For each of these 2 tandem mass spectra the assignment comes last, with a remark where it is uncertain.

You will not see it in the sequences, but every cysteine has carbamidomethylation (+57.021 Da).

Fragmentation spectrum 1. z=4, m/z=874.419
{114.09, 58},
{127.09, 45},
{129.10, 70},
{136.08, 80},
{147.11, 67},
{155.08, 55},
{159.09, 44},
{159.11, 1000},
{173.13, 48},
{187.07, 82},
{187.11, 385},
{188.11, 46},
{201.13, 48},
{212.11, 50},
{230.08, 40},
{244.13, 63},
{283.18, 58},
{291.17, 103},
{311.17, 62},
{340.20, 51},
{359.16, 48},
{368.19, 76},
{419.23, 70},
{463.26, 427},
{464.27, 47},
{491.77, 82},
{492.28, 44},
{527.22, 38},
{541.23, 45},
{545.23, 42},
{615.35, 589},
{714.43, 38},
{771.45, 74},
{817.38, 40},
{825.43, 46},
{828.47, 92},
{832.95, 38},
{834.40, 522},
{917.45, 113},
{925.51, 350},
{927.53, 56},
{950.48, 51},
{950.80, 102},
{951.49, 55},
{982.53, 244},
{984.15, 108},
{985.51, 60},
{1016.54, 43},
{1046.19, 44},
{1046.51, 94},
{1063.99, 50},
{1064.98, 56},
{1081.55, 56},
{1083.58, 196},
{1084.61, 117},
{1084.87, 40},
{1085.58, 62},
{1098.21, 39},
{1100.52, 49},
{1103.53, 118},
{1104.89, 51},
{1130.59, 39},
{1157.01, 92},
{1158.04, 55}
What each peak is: {"147.11": "y1 +K", "291.17": "y3 +GS", "419.23": "y4 +Q", "615.35": "y6 +PV", "771.45": "y8 +GV", "828.47": "y9 +G", "925.51": "y10 +P", "463.26": "y10(2+)", "982.53": "y11 +G", "491.77": "y11(2+)", "1083.58": "y12 +T", "917.45": "y28(3+)", "950.48": "y29(3+) +V", "984.15": "y30(3+) +T", "1046.19": "y32(3+) +GE", "1103.53": "y34(3+) +GD", "187.11": "b2 +SV", "244.13": "b3 +G", "359.16": "b4 +D", "1157.01": "b23(2+)", "129.10": "y1-H2O", "159.11": "a2", "127.09": "int. GP-CO", "155.08": "int. GP", "187.07": "int. GE", "311.17": "int. PGGV", "188.11": "b2 13C"}
Best candidate: SVGDGETVEFDVVEGEKGAEAANVTGPGGVPVQGSK with a sodium ion in place of a proton (+21.982 Da) (unlocalised) (0.40)

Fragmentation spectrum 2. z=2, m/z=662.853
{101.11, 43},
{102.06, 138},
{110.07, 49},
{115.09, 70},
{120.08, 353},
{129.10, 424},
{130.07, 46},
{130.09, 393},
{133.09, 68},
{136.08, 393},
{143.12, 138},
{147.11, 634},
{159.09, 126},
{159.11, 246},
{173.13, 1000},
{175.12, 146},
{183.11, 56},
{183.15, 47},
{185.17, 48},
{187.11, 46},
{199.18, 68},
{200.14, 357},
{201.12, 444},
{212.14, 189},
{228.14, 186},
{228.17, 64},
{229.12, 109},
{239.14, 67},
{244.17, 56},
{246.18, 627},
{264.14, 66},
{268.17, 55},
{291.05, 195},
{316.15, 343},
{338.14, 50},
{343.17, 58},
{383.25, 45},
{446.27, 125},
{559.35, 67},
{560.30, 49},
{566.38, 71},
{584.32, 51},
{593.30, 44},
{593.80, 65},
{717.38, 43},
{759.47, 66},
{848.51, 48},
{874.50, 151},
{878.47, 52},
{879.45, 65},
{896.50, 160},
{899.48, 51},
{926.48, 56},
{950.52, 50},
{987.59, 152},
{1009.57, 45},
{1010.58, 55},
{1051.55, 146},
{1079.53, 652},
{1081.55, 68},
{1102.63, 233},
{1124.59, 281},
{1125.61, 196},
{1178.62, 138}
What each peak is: {"147.11": "y1 +K", "246.18": "y2 +V", "446.27": "y4 +AE", "559.35": "y5 +I", "759.47": "y7 +SI", "874.50": "y8 +D", "987.59": "y9 +L", "1124.59": "y10 +D[+21.9819]", "201.12": "b2 +SL", "338.14": "b3 +D[+21.9819]", "879.45": "b8", "1079.53": "b10 +AE", "1178.62": "b11 +V", "129.10": "y1-H2O", "130.09": "y1-NH3", "228.17": "y2-H2O", "183.11": "b2-H2O", "173.13": "a2", "229.12": "int. LD", "316.15": "int. LDS", "101.11": "imm(K)", "102.06": "imm(E)"}
Best candidate: SLDLDSIIAEVK + a sodium ion in place of a proton (+21.982 Da) (site open) (0.90)

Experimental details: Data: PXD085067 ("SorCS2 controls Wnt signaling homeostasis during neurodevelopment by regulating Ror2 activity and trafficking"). Sample: Mus musculus. Ror2 or IgG immunoprecipitates run on SDS-PAGE, silver-stained, 20 bands per lane in-gel trypsin digested and pooled into two runs per lane; Easy-nLC C18 89 min gradient, Q Exactive, top-10 data-dependent HCD. Recorded for this sample: extract: Ror2 immunoprecipitation; treatment: vehicle; method: nanoLC-MS/MS, Q Exactive, data-dependent HCD. Proteins were cut into peptides with trypsin.